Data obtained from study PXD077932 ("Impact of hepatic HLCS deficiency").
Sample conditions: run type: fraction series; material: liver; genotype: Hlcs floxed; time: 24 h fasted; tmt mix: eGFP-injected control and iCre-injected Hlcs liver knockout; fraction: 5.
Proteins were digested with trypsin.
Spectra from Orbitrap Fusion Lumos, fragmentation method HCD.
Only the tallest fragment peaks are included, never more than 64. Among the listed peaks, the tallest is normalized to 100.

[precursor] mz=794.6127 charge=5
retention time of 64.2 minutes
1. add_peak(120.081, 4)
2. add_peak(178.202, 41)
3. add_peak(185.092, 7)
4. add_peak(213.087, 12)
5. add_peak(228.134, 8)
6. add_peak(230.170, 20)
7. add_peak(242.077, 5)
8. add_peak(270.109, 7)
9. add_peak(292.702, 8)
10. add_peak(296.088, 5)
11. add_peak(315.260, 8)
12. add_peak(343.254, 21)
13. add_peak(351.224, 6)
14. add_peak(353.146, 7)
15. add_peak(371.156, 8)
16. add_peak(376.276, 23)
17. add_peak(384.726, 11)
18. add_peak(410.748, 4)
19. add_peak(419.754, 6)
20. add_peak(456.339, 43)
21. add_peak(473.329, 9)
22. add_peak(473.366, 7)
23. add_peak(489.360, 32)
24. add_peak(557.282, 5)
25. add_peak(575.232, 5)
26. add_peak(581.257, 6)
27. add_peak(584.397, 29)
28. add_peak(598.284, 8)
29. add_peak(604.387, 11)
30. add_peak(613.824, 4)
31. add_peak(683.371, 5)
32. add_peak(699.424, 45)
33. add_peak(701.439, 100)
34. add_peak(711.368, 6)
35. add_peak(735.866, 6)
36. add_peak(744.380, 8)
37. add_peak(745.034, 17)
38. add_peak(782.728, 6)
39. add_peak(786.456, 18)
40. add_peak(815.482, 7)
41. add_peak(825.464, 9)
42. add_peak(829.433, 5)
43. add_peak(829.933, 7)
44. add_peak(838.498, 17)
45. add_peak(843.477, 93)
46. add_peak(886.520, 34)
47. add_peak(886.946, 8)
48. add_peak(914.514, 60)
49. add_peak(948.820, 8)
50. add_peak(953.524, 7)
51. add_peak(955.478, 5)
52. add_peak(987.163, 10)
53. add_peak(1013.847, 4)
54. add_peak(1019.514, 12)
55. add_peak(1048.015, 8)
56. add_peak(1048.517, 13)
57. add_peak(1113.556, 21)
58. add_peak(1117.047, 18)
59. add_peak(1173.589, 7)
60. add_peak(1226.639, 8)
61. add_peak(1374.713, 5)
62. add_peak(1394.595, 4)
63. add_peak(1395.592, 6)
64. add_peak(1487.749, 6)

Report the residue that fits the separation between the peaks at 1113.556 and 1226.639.
The gap amounts to 113.083; the matching residue is leucine or isoleucine (L/I) at residue mass 113.084.

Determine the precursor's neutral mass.
3968.027 Da, found by subtracting 1.00728 from the m/z and multiplying the difference by 5.

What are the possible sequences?
(+229.16)-LLQDSGAPDGTLNIIHGQHDAVNFIC(+57.02)DHPDIK(+229.16)
P(correct): 99%

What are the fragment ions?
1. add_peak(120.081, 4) [Imm-F]
2. add_peak(178.202, 41) [?]
3. add_peak(185.092, 7) [internal-PD-CO]
4. add_peak(213.087, 12) [internal-PD]
5. add_peak(228.134, 8) [internal-LN]
6. add_peak(230.170, 20) [intact tag]
7. add_peak(242.077, 5) [?]
8. add_peak(270.109, 7) [internal-PDG]
9. add_peak(292.702, 8) [?]
10. add_peak(296.088, 5) [?]
11. add_peak(315.260, 8) [a1]
12. add_peak(343.254, 21) [b1]
13. add_peak(351.224, 6) [y4^2]
14. add_peak(353.146, 7) [?]
15. add_peak(371.156, 8) [internal-PDGT]
16. add_peak(376.276, 23) [y1]
17. add_peak(384.726, 11) [?]
18. add_peak(410.748, 4) [y5-H2O^2]
19. add_peak(419.754, 6) [y5^2]
20. add_peak(456.339, 43) [b2]
21. add_peak(473.329, 9) [?]
22. add_peak(473.366, 7) [?]
23. add_peak(489.360, 32) [y2]
24. add_peak(557.282, 5) [y7^2]
25. add_peak(575.232, 5) [?]
26. add_peak(581.257, 6) [?]
27. add_peak(584.397, 29) [b3]
28. add_peak(598.284, 8) [internal-PDGTLN]
29. add_peak(604.387, 11) [y3]
30. add_peak(613.824, 4) [y8^2]
31. add_peak(683.371, 5) [?]
32. add_peak(699.424, 45) [b4]
33. add_peak(701.439, 100) [y4]
34. add_peak(711.368, 6) [?]
35. add_peak(735.866, 6) [y10-NH3^2]
36. add_peak(744.380, 8) [y10^2]
37. add_peak(745.034, 17) [?]
38. add_peak(782.728, 6) [?]
39. add_peak(786.456, 18) [b5]
40. add_peak(815.482, 7) [a6]
41. add_peak(825.464, 9) [b6-H2O]
42. add_peak(829.433, 5) [y12^2]
43. add_peak(829.933, 7) [y12^2 iso1]
44. add_peak(838.498, 17) [y5]
45. add_peak(843.477, 93) [b6]
46. add_peak(886.520, 34) [a7]
47. add_peak(886.946, 8) [y13^2]
48. add_peak(914.514, 60) [b7]
49. add_peak(948.820, 8) [?]
50. add_peak(953.524, 7) [y6]
51. add_peak(955.478, 5) [y14^2]
52. add_peak(987.163, 10) [?]
53. add_peak(1013.847, 4) [?]
54. add_peak(1019.514, 12) [y15^2]
55. add_peak(1048.015, 8) [y16^2]
56. add_peak(1048.517, 13) [y16^2 iso1]
57. add_peak(1113.556, 21) [y7]
58. add_peak(1117.047, 18) [?]
59. add_peak(1173.589, 7) [?]
60. add_peak(1226.639, 8) [y8]
61. add_peak(1374.713, 5) [?]
62. add_peak(1394.595, 4) [?]
63. add_peak(1395.592, 6) [?]
64. add_peak(1487.749, 6) [y10]